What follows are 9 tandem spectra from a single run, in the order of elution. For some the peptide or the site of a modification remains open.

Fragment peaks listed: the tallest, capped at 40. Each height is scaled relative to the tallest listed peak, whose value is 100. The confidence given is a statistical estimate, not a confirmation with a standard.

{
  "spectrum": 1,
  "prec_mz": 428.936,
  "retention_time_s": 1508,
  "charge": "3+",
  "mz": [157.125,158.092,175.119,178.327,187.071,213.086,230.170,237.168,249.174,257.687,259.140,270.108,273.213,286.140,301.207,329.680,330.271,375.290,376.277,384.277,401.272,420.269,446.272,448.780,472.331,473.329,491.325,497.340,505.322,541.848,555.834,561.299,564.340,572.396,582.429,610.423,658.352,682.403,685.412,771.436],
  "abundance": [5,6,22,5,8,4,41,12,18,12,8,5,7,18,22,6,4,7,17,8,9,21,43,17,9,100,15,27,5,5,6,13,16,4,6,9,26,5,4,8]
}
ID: [TMT6plex]-KRLPDGLTR (confidence 0.95)
Share of listed intensity explained: 54%
Fragment assignments: 158.092 = y1-NH3; 175.119 = y1; 213.086 = internal PD; 230.170 = tag ion; 249.174 = b2-NH3²⁺; 257.687 = b2²⁺; 259.140 = y2-NH3; 270.108 = internal PDG; 286.140 = internal DGL; 329.680 = y6²⁺; 330.271 = a1; 420.269 = b5²⁺; 446.272 = y4; 448.780 = b6²⁺; 497.340 = b2-NH3; 505.322 = b7²⁺; 561.299 = y5; 610.423 = b3-NH3; 658.352 = y6; 771.436 = y7

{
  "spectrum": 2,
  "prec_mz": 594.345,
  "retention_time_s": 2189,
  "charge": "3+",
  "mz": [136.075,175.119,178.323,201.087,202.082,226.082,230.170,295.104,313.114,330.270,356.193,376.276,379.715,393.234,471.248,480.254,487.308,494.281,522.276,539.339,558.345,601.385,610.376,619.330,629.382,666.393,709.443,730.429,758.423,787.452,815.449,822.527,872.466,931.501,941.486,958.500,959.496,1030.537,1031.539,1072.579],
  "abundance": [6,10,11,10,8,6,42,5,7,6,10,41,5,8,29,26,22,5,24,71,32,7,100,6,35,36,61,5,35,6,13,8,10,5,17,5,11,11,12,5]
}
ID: K[TMT6plex]EAAENSLVAYK[TMT6plex] (confidence 0.95)
Share of listed intensity explained: 77%
Fragment assignments: 136.075 = Imm-Y; 201.087 = internal EA; 202.082 = internal NS; 230.170 = tag ion; 330.270 = a1; 376.276 = y1; 379.715 = b5²⁺; 471.248 = b7-H2O²⁺; 480.254 = b7²⁺; 487.308 = b2; 539.339 = y2; 558.345 = b3; 601.385 = a4; 610.376 = y3; 629.382 = b4; 709.443 = y4; 730.429 = a5; 758.423 = b5; 822.527 = y5; 872.466 = b6; 931.501 = a7; 941.486 = b7-H2O; 959.496 = b7; 1072.579 = b8

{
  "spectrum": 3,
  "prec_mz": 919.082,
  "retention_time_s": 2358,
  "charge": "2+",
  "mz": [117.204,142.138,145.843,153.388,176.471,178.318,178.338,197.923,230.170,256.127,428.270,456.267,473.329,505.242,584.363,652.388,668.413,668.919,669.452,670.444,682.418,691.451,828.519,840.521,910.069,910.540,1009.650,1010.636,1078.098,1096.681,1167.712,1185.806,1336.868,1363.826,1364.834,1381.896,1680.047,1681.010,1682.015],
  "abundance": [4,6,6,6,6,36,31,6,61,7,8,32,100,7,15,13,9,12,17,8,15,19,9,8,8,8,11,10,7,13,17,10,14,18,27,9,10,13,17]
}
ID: [TMT6plex]-PEPVK[TMT6plex]SAPVPK[TMT6plex] as its M+1 isotope (confidence 0.99)
Share of listed intensity explained: 56%
Fragment assignments: 230.170 = tag ion; 428.270 = a2; 456.267 = b2; 473.329 = y2; 584.363 = b7²⁺; 652.388 = b4; 669.452 = y4; 682.418 = b9²⁺; 910.069 = p-NH3²⁺; 1009.650 = b5; 1096.681 = b6; 1167.712 = b7; 1363.826 = b9; 1364.834 = b9 iso1

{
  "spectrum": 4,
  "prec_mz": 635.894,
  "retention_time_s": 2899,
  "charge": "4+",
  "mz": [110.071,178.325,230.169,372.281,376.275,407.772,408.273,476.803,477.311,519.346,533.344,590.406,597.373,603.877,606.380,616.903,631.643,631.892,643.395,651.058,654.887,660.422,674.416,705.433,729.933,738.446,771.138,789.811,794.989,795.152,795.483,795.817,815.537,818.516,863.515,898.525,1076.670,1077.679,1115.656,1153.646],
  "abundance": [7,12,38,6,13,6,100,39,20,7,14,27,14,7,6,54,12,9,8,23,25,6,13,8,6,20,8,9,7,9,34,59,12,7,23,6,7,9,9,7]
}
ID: [TMT6plex]-IK[TMT6plex]DHIQN[Deamidated]GK[TMT6plex]LDLTK[TMT6plex] (confidence 0.99)
Share of listed intensity explained: 68%
Fragment assignments: 110.071 = Imm-H; 230.169 = tag ion; 376.275 = y1; 408.273 = b3²⁺; 476.803 = b4²⁺; 533.344 = b5²⁺; 590.406 = y3; 597.373 = b6²⁺; 616.903 = y7²⁺; 631.643 = p-NH3⁴⁺; 631.892 = p-NH3⁴⁺ iso1; 643.395 = internal N[Deamidated]GK[TMT6plex]L; 651.058 = b11³⁺; 654.887 = b7²⁺; 674.416 = y8²⁺; 705.433 = y4; 729.933 = y9-NH3²⁺; 738.446 = y9²⁺; 794.989 = y10²⁺; 815.537 = b3; 818.516 = y5; 863.515 = y11²⁺

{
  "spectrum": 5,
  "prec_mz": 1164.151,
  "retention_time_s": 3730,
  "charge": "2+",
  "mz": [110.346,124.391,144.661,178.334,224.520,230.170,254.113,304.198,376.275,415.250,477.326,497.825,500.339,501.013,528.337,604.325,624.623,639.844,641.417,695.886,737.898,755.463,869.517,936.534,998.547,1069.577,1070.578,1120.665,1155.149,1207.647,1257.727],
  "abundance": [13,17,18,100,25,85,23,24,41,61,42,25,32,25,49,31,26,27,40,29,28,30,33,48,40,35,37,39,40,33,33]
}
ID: [TMT6plex]-ANLLNNEAHAITMQVTK[TMT6plex] as its M+1 isotope (confidence 0.99)
Share of listed intensity explained: 66%
Fragment assignments: 230.170 = tag ion; 376.275 = y1; 415.250 = b2; 477.326 = y2; 500.339 = a3; 528.337 = b3; 641.417 = b4; 695.886 = b11²⁺; 737.898 = b12-NH3²⁺; 755.463 = b5; 869.517 = b6; 936.534 = y6; 998.547 = b7; 1069.577 = b8; 1070.578 = b8 iso1; 1120.665 = y8; 1155.149 = p-NH3²⁺; 1257.727 = y9

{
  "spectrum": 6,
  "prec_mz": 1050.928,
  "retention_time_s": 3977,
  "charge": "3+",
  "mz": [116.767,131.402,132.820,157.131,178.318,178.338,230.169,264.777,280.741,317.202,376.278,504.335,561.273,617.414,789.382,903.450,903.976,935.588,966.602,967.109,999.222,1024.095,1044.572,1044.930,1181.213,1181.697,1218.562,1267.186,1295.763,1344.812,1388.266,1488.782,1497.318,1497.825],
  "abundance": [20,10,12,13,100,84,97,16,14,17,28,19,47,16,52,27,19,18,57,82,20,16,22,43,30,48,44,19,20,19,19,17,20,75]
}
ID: [TMT6plex]-SEDLDNSIDK[TMT6plex]TEAGIK[TMT6plex]ELQK[TMT6plex] as its M+1 isotope (confidence 0.90)
Share of listed intensity explained: 52%
Fragment assignments: 230.169 = tag ion; 317.202 = b1; 376.278 = y1; 504.335 = y2; 561.273 = b3; 617.414 = y3; 789.382 = b5; 903.450 = b12²⁺; 966.602 = y11²⁺; 967.109 = y11²⁺ iso1; 1044.572 = p-H2O³⁺; 1044.930 = p-NH3³⁺; 1181.213 = y15²⁺; 1218.562 = b9; 1267.186 = b17²⁺

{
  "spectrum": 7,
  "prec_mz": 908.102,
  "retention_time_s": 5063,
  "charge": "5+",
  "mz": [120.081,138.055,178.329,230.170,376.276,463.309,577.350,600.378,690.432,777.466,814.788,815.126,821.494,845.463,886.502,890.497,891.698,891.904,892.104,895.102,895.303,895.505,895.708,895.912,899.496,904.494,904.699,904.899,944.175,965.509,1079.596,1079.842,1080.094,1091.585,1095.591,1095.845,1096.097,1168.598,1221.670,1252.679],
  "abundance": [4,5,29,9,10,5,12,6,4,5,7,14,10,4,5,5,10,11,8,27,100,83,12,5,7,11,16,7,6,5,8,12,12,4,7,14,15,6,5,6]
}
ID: [TMT6plex]-ALEK[TMT6plex]GIEILTDM[Oxidation]SRPVELSDRETLLNSATTSLNSK[TMT6plex] as its M+1 isotope (confidence 0.90)
Share of listed intensity explained: 63%
Fragment assignments: 230.170 = tag ion; 376.276 = y1; 463.309 = y2; 577.350 = y3; 600.378 = b7²⁺; 690.432 = y4; 777.466 = y5; 821.494 = b11²⁺; 845.463 = y14-H2O²⁺; 886.502 = b12-NH3²⁺; 895.102 = p-CH4SO⁵⁺; 895.303 = p-CH4SO⁵⁺ iso1; 895.505 = p-CH4SO⁵⁺ iso2; 895.708 = p-CH4SO⁵⁺ iso3; 904.494 = p-NH3⁵⁺; 904.699 = p-NH3⁵⁺ iso1; 904.899 = p-NH3⁵⁺ iso2; 965.509 = y24³⁺; 1252.679 = y21²⁺

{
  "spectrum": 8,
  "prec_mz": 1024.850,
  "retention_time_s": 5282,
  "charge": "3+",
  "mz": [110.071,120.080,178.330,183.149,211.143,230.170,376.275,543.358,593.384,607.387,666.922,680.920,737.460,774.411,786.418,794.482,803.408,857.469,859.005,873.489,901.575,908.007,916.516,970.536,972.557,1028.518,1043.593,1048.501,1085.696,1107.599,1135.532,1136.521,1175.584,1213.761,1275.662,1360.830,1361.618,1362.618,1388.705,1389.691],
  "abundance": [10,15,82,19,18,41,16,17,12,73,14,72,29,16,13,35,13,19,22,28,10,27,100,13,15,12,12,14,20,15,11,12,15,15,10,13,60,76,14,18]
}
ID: DSENK[TMT6plex]GPAFVNPLIPESPEEEELFR (confidence 0.90)
Share of listed intensity explained: 26%
Fragment assignments: 120.080 = Imm-F; 230.170 = tag ion; 803.408 = b5; 1028.518 = b8; 1048.501 = y8; 1135.532 = y9; 1175.584 = b9; 1361.618 = y11; 1362.618 = y11 iso1; 1388.705 = b11

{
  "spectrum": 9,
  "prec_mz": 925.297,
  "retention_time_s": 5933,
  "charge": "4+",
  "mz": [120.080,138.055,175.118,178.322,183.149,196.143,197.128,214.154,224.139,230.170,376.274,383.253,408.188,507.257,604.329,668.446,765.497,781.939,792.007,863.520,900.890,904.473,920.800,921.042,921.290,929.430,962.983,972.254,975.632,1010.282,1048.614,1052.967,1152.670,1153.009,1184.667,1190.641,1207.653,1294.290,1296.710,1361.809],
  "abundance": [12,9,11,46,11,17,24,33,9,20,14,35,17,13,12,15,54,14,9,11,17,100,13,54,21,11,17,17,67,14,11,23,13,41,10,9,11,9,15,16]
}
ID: not identified

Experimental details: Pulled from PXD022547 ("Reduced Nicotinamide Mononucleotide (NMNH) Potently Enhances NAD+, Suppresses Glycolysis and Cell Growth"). Source species: Homo sapiens. Recorded for this sample: material: cultured cells. Enzyme used for proteolysis: trypsin. The peptide ions were fragmented by HCD; the mass spectrometer was Orbitrap Fusion Lumos.